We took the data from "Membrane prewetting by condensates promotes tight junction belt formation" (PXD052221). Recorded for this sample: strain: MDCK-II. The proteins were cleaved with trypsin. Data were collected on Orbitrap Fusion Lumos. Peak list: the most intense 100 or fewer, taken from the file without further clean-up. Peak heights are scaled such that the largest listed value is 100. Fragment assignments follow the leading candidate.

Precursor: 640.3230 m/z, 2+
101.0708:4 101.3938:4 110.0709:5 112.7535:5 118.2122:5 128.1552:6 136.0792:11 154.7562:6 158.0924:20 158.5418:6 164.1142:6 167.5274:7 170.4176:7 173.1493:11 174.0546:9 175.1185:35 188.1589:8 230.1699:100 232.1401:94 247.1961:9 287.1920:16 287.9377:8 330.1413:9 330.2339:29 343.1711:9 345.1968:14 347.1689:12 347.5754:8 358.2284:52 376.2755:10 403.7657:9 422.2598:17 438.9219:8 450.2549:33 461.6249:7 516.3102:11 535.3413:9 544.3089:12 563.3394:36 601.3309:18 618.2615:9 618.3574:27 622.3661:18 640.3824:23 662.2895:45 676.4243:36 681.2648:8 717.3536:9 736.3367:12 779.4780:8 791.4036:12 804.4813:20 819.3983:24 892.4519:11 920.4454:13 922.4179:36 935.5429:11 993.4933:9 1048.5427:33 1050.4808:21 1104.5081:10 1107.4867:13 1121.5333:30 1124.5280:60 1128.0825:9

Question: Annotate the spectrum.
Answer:
mz,ion
101.07,Q immonium
158.09,y1-NH3
175.12,y1
230.17,intact tag
232.14,y2
330.23,a1
343.17,y3-NH3
358.23,b1
516.31,a2
544.31,b2
601.33,b3
662.29,y5-NH3
736.34,y6
791.40,a4
819.40,b4
892.45,a5
920.45,b5
922.42,y7

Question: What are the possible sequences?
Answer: [TMT6plex]-QWGW[Dioxidation]TQGR 90%

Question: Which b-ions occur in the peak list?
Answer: b1, b2, b3, b4 and b5.

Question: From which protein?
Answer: Large ribosomal subunit protein uL22 (A0A8C0SFM1), residues 61 to 68; the same sequence is also encoded elsewhere (other genes: 15).